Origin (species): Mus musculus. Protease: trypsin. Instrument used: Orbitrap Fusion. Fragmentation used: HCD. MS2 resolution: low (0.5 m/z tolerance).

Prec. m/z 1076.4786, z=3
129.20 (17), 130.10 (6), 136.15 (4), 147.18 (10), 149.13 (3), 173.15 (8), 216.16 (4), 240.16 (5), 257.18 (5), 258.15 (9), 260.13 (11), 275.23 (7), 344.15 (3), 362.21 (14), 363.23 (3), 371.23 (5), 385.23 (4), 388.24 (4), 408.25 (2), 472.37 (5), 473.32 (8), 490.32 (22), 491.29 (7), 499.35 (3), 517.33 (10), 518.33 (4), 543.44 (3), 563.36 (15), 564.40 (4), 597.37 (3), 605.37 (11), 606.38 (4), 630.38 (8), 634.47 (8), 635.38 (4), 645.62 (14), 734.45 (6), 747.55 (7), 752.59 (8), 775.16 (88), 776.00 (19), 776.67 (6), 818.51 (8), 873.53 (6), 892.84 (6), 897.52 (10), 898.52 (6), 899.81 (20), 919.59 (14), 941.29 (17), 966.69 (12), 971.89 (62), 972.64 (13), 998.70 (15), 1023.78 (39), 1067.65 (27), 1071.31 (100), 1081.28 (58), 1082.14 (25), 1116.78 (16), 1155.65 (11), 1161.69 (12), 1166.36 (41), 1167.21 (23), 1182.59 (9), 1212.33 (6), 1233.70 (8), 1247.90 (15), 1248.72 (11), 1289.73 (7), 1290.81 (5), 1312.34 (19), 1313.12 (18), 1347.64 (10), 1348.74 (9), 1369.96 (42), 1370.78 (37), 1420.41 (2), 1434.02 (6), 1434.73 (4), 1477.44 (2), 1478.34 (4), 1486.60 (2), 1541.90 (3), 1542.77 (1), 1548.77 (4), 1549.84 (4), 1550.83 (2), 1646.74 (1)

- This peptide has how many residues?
  Peptide length = 29 residues.

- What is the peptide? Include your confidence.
  - SLDSEGTRAGEEDRGQLEDDAVYEDQSQK (prob. 0.99)

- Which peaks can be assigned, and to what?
  y(26)+++	971.89
b(20)++	1081.28
b(25)++	1369.96
b(22)++	1166.36
b(19)++	1023.78
y(9)	1067.65
y(4)	490.32
y(24)+++	899.81
b(24)++	1312.34
y(1)-H2O	129.20
y(16)++	941.29
b(21)++	1116.78
b(23)++	1247.90
y(17)++	998.70
y(3)	362.21
y(5)	605.37
y(7)	897.52
y(1)	147.18
b(13)	1347.64
y(2)-NH3	258.15
y(10)	1182.59
y(4)-NH3	473.32
a(2)	173.15
b(14)++	752.59
y(4) iso1	491.29
y(2)	275.23
y(7) iso1	898.52
y(6)	734.45
y(4)-H2O	472.37
y(2)-H2O	257.18
immonium Y	136.15
y(5) iso1	606.38
b(4)-H2O	385.23
y(3)-H2O	344.15
y(3) iso1	363.23

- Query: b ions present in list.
  b13, b14, b19, b20, b21, b22, b23, b24 and b25.

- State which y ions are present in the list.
  y1, y2, y3, y4, y5, y6, y7, y9, y10, y16, y17, y24 and y26.

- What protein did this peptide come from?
  LIM domain only 7 (Lmo7, A0AAQ4VMW3), residues 1317 to 1345.